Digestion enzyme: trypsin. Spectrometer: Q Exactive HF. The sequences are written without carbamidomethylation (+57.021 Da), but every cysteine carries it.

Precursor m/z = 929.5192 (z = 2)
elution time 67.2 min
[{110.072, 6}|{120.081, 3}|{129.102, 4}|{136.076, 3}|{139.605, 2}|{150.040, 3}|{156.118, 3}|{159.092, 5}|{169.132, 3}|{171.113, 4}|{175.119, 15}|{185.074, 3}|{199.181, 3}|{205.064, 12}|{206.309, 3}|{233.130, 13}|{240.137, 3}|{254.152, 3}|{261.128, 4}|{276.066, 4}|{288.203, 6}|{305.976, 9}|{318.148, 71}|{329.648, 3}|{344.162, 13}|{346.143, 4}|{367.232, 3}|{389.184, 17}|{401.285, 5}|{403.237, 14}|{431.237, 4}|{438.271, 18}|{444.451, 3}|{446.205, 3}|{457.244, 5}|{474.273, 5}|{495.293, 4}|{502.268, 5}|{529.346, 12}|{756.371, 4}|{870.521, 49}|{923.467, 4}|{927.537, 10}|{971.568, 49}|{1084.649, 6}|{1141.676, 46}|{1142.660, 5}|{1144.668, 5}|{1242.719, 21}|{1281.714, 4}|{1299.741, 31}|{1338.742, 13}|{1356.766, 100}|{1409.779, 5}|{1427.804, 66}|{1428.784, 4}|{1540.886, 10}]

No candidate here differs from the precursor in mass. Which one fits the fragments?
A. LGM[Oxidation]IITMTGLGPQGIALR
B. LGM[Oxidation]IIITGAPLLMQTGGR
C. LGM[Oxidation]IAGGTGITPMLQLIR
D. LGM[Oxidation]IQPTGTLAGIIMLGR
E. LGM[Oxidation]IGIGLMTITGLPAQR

Choice C (LGM[Oxidation]IAGGTGITPMLQLIR).

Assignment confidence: 0.99
Assigned peaks: {"171.113": "b2", "175.119": "y1", "205.064": "int. GM[Oxidation]", "233.130": "int. M[Oxidation]I-CO", "261.128": "int. M[Oxidation]I", "288.203": "y2", "318.148": "b3", "367.232": "b4-CH4SO", "389.184": "int. GM[Oxidation]IA", "401.285": "y3", "403.237": "a4", "431.237": "b4", "438.271": "b5-CH4SO", "474.273": "a5", "495.293": "b6-CH4SO", "502.268": "b5", "529.346": "y4", "756.371": "b9-H2O", "870.521": "y7", "971.568": "y8", "1084.649": "y9", "1141.676": "y10", "1242.719": "y11", "1299.741": "y12", "1338.742": "y13-H2O", "1356.766": "y13", "1409.779": "y14-H2O", "1427.804": "y14", "1540.886": "y15"}